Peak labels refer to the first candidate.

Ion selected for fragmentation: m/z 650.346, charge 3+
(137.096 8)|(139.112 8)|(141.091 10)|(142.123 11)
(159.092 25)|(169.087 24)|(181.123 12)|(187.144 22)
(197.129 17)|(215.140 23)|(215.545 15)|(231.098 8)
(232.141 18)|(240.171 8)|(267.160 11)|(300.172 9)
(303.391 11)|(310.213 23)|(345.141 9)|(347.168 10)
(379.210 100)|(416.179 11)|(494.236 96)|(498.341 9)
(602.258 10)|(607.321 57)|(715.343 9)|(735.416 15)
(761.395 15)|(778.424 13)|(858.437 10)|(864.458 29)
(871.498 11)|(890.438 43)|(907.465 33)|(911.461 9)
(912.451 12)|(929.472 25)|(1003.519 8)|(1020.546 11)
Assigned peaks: none
Leading candidate: no reliable match
Neutral mass: 1948.016 Da

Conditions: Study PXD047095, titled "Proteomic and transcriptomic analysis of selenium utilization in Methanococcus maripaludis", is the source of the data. Organism of origin: Methanococcus maripaludis. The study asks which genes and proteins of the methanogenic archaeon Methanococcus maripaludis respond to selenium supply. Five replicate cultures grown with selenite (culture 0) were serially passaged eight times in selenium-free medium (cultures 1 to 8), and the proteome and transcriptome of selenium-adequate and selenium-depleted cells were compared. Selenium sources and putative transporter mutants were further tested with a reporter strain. The sample: strain: JJ (DSM 2067); genome: CP026606; material: cells; medium: McSe medium. For digestion, trypsin was used. Acquired on Q Exactive with HCD.